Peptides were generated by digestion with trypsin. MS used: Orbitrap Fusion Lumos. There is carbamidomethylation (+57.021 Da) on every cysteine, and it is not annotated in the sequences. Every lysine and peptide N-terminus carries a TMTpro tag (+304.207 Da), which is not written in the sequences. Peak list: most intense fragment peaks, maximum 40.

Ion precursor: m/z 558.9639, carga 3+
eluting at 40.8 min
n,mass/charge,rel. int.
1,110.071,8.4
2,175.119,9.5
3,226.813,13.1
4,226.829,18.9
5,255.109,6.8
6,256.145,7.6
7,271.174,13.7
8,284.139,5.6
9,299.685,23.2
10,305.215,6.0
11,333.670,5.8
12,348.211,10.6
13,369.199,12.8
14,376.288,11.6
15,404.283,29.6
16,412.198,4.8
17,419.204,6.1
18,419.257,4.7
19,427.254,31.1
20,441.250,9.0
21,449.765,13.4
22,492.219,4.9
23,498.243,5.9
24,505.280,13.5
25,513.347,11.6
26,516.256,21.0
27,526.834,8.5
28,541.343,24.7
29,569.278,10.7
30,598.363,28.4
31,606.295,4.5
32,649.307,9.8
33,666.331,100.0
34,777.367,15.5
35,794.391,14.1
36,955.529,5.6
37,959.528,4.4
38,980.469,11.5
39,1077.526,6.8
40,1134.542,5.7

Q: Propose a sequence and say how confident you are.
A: VHGPWQPAEGHR (high, 99%)

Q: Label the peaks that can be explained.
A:
* 110.071 = immonium H
* 175.119 = y1
* 256.145 = PW-CO internal
* 271.174 = b2^2
* 284.139 = PW internal
* 299.685 = b3^2
* 305.215 = intact tag
* 333.670 = y6^2
* 348.211 = b4^2
* 369.199 = y3
* 376.288 = a1
* 404.283 = b1
* 412.198 = PWQ internal
* 441.250 = b5^2
* 492.219 = PAEGH internal
* 498.243 = y4
* 505.280 = b6^2
* 513.347 = a2
* 541.343 = b2
* 569.278 = y5
* 598.363 = b3
* 649.307 = y6-NH3
* 666.331 = y6
* 777.367 = y7-NH3
* 794.391 = y7
* 980.469 = y8
* 1077.526 = y9
* 1134.542 = y10

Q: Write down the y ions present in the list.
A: y1, y3, y4, y5, y6, y7, y8, y9 and y10.

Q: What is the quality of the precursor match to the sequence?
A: m/z calculated: 558.9643. Resulting error: -0.7 ppm.